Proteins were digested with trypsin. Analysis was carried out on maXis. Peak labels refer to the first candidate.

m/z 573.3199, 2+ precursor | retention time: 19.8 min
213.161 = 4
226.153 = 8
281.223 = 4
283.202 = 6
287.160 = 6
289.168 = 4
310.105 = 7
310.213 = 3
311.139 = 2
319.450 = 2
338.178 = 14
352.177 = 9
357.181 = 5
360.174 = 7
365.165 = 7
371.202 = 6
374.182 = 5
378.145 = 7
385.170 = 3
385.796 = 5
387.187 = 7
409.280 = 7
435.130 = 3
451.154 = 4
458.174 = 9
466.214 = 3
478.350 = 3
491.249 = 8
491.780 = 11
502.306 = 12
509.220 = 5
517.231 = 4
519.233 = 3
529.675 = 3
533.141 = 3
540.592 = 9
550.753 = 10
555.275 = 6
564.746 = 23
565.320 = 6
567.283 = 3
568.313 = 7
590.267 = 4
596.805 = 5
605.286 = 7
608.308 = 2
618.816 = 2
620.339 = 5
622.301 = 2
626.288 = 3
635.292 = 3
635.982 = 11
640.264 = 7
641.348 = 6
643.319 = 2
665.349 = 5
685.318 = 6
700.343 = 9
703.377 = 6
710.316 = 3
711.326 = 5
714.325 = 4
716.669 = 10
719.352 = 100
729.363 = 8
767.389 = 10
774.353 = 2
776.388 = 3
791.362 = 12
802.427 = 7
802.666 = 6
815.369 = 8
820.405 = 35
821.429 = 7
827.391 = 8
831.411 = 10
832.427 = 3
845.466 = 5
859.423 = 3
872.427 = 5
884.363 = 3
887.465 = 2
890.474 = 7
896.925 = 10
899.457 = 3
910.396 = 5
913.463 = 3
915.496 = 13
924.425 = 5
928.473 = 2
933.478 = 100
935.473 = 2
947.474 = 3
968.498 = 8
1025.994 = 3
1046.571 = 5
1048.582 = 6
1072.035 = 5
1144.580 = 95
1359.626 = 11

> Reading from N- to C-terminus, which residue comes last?
R = arginine.

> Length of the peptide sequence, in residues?
The peptide has 11 residues.

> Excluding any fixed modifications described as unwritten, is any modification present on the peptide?
No.

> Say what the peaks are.
491.249: y5 | 622.301: y6 | 719.352: y7 | 360.174: y7^2+ | 820.405: y8 | 933.478: y9 | 1046.571: y10 | 213.161: b2 | 409.280: b4-H2O

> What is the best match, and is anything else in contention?
VILTPMTAGSR, probability 0.99

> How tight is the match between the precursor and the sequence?
Taking 573.3210 as the calculated m/z, the error equals -1.9 ppm.

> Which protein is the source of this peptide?
Collagen alpha-1(XII) chain (COL12A1, Q99715), residues 366 to 376.